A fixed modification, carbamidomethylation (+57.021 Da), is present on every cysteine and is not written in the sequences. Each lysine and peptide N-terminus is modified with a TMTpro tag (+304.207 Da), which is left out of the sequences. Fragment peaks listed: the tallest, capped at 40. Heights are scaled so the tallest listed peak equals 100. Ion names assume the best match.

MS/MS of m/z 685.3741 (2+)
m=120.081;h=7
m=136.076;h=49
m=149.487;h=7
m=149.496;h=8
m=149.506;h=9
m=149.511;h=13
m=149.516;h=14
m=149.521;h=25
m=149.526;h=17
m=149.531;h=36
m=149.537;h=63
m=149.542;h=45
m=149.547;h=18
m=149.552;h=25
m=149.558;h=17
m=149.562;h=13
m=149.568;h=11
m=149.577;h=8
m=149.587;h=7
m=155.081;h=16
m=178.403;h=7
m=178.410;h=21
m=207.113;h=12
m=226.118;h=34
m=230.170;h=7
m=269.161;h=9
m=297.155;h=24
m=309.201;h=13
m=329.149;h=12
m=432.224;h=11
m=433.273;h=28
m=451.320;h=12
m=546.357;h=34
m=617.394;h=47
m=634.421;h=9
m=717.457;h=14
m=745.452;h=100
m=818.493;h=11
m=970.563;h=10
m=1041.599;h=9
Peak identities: 329.15 (y2) | 433.27 (b1) | 546.36 (b2) | 617.39 (b3) | 745.45 (b4) | 970.56 (b7) | 1041.60 (b8) | 717.46 (a4) | 226.12 (internal PGA) | 297.16 (internal AQP) | 120.08 (imm. F) | 136.08 (imm. Y)
Peptide: QIAQPGAAYF, probability 0.99
Modified residues: only the fixed ones | Elemental formula: C58[13C]7H97N13[15N]2O17 | Theoretical neutral mass: 1368.7362 Da | Explained intensity: 44% | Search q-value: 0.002 | Organism: Homo sapiens | Observed mass: 1368.734 Da | Specificity: one end was not made by the enzyme | Stretches of unproven order: P5-A7, Y9-F10

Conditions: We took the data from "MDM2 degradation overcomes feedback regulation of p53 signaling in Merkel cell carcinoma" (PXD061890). The sample derives from Homo sapiens. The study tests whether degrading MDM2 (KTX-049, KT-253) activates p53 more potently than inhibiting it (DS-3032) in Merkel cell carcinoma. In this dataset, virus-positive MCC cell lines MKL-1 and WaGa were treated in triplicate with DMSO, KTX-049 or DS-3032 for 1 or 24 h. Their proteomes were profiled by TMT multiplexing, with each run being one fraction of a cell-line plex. Peptides were produced with trypsin as the protease. Note that the data were acquired on Orbitrap Fusion Lumos with HCD fragmentation.